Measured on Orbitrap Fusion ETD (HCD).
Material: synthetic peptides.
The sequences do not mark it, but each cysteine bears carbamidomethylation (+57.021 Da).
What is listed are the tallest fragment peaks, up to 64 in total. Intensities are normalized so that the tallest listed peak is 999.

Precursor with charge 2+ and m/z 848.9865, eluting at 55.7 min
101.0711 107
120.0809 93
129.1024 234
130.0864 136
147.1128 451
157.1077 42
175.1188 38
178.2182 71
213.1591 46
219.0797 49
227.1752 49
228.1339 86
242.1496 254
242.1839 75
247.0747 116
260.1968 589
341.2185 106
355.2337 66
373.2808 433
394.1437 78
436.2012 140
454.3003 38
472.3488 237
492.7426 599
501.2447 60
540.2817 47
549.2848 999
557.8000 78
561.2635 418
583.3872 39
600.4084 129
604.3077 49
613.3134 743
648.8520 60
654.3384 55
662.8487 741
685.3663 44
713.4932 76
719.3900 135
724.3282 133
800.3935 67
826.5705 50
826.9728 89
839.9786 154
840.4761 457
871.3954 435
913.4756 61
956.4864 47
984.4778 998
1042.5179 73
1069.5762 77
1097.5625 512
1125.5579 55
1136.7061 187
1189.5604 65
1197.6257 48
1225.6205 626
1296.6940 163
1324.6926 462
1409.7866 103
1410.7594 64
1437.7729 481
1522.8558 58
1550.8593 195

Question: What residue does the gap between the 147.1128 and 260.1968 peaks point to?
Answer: The difference is 113.0840, which corresponds to leucine or isoleucine (L/I), residue mass 113.0841.

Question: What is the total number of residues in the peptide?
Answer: 14 residues long.

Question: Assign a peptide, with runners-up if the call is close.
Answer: RTTSDYFLLQVLLK
Posterior probability: 99%

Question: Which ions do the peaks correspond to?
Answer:
| m/z | ion |
|---|---|
| 101.0711 | imm(Q) |
| 120.0809 | imm(F) |
| 129.1024 | y1-H2O |
| 130.0864 | y1-NH3 |
| 147.1128 | y1 |
| 213.1591 | VL internal |
| 227.1752 | LL internal |
| 228.1339 | QV internal |
| 242.1496 | LQ internal |
| 242.1839 | y2-H2O |
| 260.1968 | y2 |
| 341.2185 | LQV internal |
| 355.2337 | LLQ internal |
| 373.2808 | y3 |
| 436.2012 | b7²⁺ |
| 454.3003 | LLQV internal |
| 472.3488 | y4 |
| 492.7426 | b8²⁺ |
| 540.2817 | b9-H2O²⁺ |
| 549.2848 | b9²⁺ |
| 561.2635 | b5 |
| 583.3872 | y5-NH3 |
| 600.4084 | y5 |
| 604.3077 | b10-H2O²⁺ |
| 613.3134 | b10²⁺ |
| 654.3384 | b11-NH3²⁺ |
| 662.8487 | b11²⁺ |
| 713.4932 | y6 |
| 719.3900 | b12²⁺ |
| 724.3282 | b6 |
| 826.5705 | y7 |
| 839.9786 | p-H2O²⁺ |
| 840.4761 | p-NH3²⁺ |
| 871.3954 | b7 |
| 956.4864 | a8 |
| 984.4778 | b8 |
| 1069.5762 | a9 |
| 1097.5625 | b9 |
| 1136.7061 | y9 |
| 1197.6257 | a10 |
| 1225.6205 | b10 |
| 1296.6940 | a11 |
| 1324.6926 | b11 |
| 1409.7866 | a12 |
| 1437.7729 | b12 |
| 1522.8558 | y13-H2O |
| 1550.8593 | b13 |

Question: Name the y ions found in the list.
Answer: y1, y2, y3, y4, y5, y6, y7 and y9.

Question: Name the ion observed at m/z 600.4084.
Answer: That's y5 at m/z 600.4084, in other words the last 5 residues (QVLLK), charge 1+.

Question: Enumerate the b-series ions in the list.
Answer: b5, b6, b7, b8, b9, b10, b11, b12 and b13.

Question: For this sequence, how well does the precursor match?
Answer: We calculate m/z 848.9853, so the error is +1.5 ppm.